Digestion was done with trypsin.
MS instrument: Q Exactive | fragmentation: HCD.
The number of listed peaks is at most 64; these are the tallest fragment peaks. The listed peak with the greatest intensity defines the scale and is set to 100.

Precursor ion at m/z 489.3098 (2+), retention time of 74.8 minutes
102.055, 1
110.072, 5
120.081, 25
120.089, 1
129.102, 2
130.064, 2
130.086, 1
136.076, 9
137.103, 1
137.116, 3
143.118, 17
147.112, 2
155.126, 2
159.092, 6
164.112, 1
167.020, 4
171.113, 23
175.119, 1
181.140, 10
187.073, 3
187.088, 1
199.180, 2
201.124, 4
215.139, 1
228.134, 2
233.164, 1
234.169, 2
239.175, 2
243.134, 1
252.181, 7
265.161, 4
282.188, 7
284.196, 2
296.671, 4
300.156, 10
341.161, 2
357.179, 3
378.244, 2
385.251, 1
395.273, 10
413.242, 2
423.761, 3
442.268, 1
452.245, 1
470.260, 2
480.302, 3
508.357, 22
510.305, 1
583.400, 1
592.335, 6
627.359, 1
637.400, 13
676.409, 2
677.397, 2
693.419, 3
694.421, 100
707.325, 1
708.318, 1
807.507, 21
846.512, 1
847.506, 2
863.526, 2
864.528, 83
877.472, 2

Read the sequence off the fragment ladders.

The 2+ precursor at m/z 489.3098 corresponds to a neutral mass of 976.605 Da.

Reading the y ions from the C-terminus, with water plus a proton (19.018) as the start:
y1 181.140: +162.122 = R(+6.02)
y2 282.188: +101.048 = T
y3 395.273: +113.085 = L/I
y4 508.357: +113.084 = L/I
y5 637.400: +129.043 = E
y6 694.421: +57.021 = G
y7 807.507: +113.086 = L/I
y8 864.528: +57.021 = G
MH+ minus the last y ion: 113.08 = L/I

b ladder as read from the N-terminus, with a proton (1.007) as the base:
b2 171.113: +170.106 = perhaps A + V, or G + L/I (order unknown)
b3 284.196: +113.083 = L/I
b? 470.260: +186.064 = perhaps W, or A + D, or E + G (order unknown)

This spectrum was matched to IGIGELITR[Label:13C(6)], which has a computed mass of 976.601 Da. Note that the steps do not separate L from I.

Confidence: confident
Interpreted peaks: immonium E at 102.055, a2 at 143.118, y1-NH3 at 164.112, b2 at 171.113, y1 at 181.140, GE internal at 187.073, IT internal at 215.139, GIG internal at 228.134, EL internal at 243.134, y2-NH3 at 265.161, y2 at 282.188, b3 at 284.196, IGE internal at 300.156, GIGE internal at 357.179, y3-NH3 at 378.244, y3 at 395.273, IGEL internal at 413.242, y8-H2O^2 at 423.761, a5 at 442.268, b5 at 470.260, p-H2O^2 at 480.302, y4 at 508.357, y5 at 637.400, y6-H2O at 676.409, y6-NH3 at 677.397, y6 at 694.421, y7 at 807.507, y8-H2O at 846.512, y8-NH3 at 847.506, y8 at 864.528